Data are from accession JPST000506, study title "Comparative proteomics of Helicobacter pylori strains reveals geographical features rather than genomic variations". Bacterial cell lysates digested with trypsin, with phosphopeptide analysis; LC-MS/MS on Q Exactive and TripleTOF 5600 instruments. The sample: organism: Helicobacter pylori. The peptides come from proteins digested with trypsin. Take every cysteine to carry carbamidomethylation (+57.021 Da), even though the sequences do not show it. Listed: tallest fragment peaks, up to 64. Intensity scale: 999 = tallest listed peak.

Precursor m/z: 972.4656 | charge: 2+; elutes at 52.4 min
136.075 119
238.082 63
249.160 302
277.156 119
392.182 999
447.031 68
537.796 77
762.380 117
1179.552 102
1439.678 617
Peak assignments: 392.182: b3, 1439.678: y13, 249.160: a2, 136.075: imm(Y), 277.156: b2, 762.380: y7, 1179.552: y11
Suggested sequence: LYDIPYTMANAALECAK, 90%
PTMs: only the fixed ones
Molecular formula: C86H134N20O27S2
Matched intensity: 92%
Backbone bonds with an ion: 5 of 16
Species: Helicobacter pylori
Order not fixed by the main ion series: L1-Y2, P5-Y6, T7-N10, A11-K17